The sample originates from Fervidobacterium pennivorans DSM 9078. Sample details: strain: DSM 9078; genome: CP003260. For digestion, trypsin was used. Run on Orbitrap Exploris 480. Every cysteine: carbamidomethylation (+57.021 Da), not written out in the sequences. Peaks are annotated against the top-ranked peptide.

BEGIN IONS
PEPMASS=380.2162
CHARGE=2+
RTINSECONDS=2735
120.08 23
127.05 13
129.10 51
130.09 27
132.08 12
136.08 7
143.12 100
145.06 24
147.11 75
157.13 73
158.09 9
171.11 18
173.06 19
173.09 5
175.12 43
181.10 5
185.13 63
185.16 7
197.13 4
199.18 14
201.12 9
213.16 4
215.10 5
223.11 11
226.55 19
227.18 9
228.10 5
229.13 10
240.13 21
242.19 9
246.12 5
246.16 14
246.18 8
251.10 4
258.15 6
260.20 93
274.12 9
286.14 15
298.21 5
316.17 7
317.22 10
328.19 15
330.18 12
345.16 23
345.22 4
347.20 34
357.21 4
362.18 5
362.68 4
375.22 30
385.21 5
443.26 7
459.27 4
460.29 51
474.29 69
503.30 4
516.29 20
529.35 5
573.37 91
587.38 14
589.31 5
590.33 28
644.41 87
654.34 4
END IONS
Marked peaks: 147.11 y1, 260.20 y2, 375.22 y3, 474.29 y4, 587.38 y5, 173.06 b2, 286.14 b3, 385.21 b4, 129.10 y1-H2O, 130.09 y1-NH3, 242.19 y2-H2O, 357.21 y3-H2O, 145.06 a2, 258.15 a3, 328.19 internal LVD
Sequence: DGLVDIK (confidence 99%)
Formula: C33H58N8O12
Calculated monoisotopic mass: 758.4174 Da
Bonds covered: 5 of 6
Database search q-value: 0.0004
Source protein: Methyl-accepting chemotaxis protein (Ferpe_0367, H9UAG4)
Organism: Fervidobacterium pennivorans
Precursor neutral mass: 758.418 Da